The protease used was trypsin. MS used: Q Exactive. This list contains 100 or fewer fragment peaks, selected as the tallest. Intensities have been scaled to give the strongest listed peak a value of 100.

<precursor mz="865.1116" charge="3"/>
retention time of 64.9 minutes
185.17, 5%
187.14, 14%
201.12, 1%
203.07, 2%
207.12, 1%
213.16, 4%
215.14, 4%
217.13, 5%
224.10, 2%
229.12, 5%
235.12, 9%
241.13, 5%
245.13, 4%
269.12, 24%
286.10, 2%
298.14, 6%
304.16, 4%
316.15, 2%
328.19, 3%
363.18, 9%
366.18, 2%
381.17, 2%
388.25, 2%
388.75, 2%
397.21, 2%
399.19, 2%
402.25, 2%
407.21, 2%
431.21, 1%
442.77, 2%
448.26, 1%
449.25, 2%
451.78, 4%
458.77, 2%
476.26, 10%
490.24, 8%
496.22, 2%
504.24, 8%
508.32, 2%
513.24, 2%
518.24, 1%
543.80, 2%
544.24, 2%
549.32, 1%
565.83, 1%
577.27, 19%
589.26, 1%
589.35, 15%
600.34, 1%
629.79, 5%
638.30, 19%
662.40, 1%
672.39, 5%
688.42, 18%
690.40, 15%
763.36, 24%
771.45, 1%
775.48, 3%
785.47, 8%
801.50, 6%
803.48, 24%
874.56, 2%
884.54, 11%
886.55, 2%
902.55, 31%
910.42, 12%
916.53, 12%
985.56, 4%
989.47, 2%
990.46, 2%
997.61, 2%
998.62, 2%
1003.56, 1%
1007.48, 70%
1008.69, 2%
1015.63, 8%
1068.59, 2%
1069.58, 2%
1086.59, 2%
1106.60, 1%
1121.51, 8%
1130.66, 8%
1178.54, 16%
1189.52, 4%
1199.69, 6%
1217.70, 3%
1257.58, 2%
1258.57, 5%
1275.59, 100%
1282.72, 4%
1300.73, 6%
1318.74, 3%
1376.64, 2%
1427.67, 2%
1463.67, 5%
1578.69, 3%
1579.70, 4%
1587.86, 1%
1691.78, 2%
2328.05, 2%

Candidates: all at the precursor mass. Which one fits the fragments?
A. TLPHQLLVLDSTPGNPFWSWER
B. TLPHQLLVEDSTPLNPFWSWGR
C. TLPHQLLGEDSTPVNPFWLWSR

Result: A, TLPHQLLVLDSTPGNPFWSWER. Ion types: b and y; matched: 28 for A, 8 for B and 5 for C.

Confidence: 0.99
Assignments:
304.16	y2
490.24	y3
577.27	y4
763.36	y5
910.42	y6
1007.48	y7
504.24	y7++
1121.51	y8
1178.54	y9
1275.59	y10
638.30	y10++
1376.64	y11
1463.67	y12
1578.69	y13
1691.78	y14
215.14	b2
449.25	b4
690.40	b6
803.48	b7
402.25	b7++
902.55	b8
451.78	b8++
1015.63	b9
508.32	b9++
1130.66	b10
565.83	b10++
1217.70	b11
1318.74	b12
989.47	y7-H2O
990.46	y7-NH3
1257.58	y10-H2O
1258.57	y10-NH3
629.79	y10-NH3++
785.47	b7-H2O
884.54	b8-H2O
442.77	b8-H2O++
997.61	b9-H2O
1199.69	b11-H2O
600.34	b11-H2O++
1300.73	b12-H2O
187.14	a2
662.40	a6
775.48	a7
874.56	a8
185.17	internal LV-CO
201.12	internal LD-CO
203.07	internal DS
207.12	internal PH-CO
213.16	internal LV
217.13	internal PF-CO
229.12	internal LD
235.12	internal PH
245.13	internal PF
269.12	internal PGN
298.14	internal LDS-H2O
316.15	internal LDS
328.19	internal VLD
363.18	internal PHQ
366.18	internal PGNP
431.21	internal PFW
476.26	internal LPHQ
513.24	internal PGNPF
518.24	internal PFWS
589.35	internal PHQLL
688.42	internal PHQLLV
998.62	b9-H2O M+1
1579.70	y13 M+1